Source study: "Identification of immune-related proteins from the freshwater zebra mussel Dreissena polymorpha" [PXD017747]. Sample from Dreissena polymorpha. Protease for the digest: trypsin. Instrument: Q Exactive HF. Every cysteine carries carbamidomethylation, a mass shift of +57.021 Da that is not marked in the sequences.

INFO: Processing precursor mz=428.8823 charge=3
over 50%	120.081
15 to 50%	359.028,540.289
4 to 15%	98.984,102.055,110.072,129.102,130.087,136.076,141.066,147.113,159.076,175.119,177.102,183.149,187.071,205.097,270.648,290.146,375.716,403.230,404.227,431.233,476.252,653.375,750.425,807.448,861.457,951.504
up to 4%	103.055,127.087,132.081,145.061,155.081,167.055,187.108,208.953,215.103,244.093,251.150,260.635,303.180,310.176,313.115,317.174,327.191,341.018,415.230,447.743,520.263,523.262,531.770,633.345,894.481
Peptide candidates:
1) FGEGSGPIHLDR - firm, 99%
Elemental formula: C56H85N17O18
Explained intensity: 69%
Bonds covered: 10 of 11
From protein: SRCR domain-containing protein (DPMN_073559, A0A9D4HDE6)
Residues: 177-188
Stretches of unproven order: F1-G2
Assignments:
120.081,immonium F
540.289,y_4
175.119,y_1
403.230,y_3
404.227,y_7 2+
205.097,b_2
177.102,a_2
110.072,immonium H
270.648,y_4 2+
750.425,y_6
187.071,int GE
159.076,int GE-CO
951.504,y_9
807.448,y_7
375.716,y_6 2+
653.375,y_5
102.055,immonium E
290.146,y_2
476.252,y_9 2+
155.081,int GP
447.743,y_8 2+
251.150,int IH
523.262,y_4-NH3
244.093,int GEG
127.087,int GP-CO
531.770,y_10-H2O 2+
327.191,y_5 2+
145.061,int GS
894.481,y_8